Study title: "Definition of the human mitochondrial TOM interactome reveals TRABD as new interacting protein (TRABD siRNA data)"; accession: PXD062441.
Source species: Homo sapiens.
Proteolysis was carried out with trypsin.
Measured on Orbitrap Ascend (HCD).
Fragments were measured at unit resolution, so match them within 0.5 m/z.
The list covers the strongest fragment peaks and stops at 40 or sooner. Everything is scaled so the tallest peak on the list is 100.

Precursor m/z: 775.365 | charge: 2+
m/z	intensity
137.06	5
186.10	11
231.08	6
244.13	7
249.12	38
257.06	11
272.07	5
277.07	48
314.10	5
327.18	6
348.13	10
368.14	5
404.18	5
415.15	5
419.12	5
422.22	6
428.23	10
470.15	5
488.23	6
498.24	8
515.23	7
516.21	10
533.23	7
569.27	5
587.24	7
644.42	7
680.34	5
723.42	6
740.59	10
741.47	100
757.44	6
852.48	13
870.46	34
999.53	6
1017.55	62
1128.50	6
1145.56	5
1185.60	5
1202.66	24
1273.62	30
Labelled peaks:
y7: 741.47
y9: 1017.55
b2: 277.07
a2: 249.12
y8: 870.46
y12: 1273.62
y11: 1202.66
y8-H2O: 852.48
y4: 428.23
b3: 348.13
b5-NH3: 516.21
b5-H2O: 515.23
y6: 644.42
b5: 533.23
y7-H2O: 723.42
y10-NH3: 1128.50
y3: 327.18
y9-H2O: 999.53
y10: 1145.56
b6: 680.34
y11-NH3: 1185.60
y1-H2O: 137.06
Best hit: FEAGQFEPSETTAK[Label:13C(6)15N(2)]
Certainty: 0.99
Also possible: none close
Modified residues: a heavy SILAC label on K14
Explained intensity: 79%
Cleavages seen: 9 of 13
Observed mass: 1548.715 Da
Residues whose order the peaks leave open: F1-E2, S9-E10, T12-K14